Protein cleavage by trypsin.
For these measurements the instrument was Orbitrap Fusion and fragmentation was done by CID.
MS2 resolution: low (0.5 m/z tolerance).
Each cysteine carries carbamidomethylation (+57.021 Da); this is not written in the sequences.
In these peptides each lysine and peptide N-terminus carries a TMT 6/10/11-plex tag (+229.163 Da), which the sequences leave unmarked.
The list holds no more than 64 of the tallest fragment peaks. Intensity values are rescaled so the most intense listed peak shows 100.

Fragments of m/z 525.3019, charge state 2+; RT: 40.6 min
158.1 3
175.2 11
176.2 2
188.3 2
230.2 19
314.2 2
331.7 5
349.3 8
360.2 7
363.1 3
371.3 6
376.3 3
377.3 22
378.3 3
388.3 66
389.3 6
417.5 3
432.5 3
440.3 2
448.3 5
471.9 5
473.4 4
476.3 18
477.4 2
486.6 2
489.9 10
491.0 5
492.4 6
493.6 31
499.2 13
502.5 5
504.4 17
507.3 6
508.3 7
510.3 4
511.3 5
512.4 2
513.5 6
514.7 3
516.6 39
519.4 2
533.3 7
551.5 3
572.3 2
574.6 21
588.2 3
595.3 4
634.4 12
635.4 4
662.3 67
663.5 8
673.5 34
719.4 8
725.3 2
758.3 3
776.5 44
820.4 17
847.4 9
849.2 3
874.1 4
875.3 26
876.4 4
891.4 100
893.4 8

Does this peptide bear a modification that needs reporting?
No modifications to list.

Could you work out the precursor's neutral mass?
With 1.00728 as the proton mass, (m/z − 1.00728) × 2 = 1048.589 Da.

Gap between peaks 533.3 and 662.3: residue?
With a residue mass of 129.0, glutamate (E) matches the gap of 129.0.

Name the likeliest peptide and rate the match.
FVGEGGVR (99%)

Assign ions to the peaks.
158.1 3 y(1)-NH3
175.2 11 y(1)
176.2 2 ?
188.3 2 ?
230.2 19 ?
314.2 2 y(3)-NH3
331.7 5 ?
349.3 8 a(1)
360.2 7 ?
363.1 3 ?
371.3 6 y(4)-NH3
376.3 3 ?
377.3 22 b(1)
378.3 3 b(1) 13C
388.3 66 y(4)
389.3 6 y(4) 13C
417.5 3 ?
432.5 3 ?
440.3 2 ?
448.3 5 a(2)
471.9 5 ?
473.4 4 ?
476.3 18 b(2)
477.4 2 b(2) 13C
486.6 2 ?
489.9 10 ?
491.0 5 ?
492.4 6 ?
493.6 31 ?
499.2 13 ?
502.5 5 ?
504.4 17 ?
507.3 6 ?
508.3 7 ?
510.3 4 ?
511.3 5 ?
512.4 2 ?
513.5 6 ?
514.7 3 ?
516.6 39 precursor-H2O++
519.4 2 ?
533.3 7 b(3)
551.5 3 ?
572.3 2 ?
574.6 21 ?
588.2 3 ?
595.3 4 ?
634.4 12 a(4)
635.4 4 ?
662.3 67 b(4)
663.5 8 ?
673.5 34 y(7)
719.4 8 b(5)
725.3 2 ?
758.3 3 ?
776.5 44 b(6)
820.4 17 ?
847.4 9 ?
849.2 3 ?
874.1 4 ?
875.3 26 ?
876.4 4 ?
891.4 100 ?
893.4 8 ?

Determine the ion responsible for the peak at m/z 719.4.
The ion b(5) accounts for m/z 719.4: the first 5 residues (FVGEG), charge 1+.

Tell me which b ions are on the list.
b1, b2, b3, b4, b5 and b6.

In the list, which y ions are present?
y1, y4 and y7.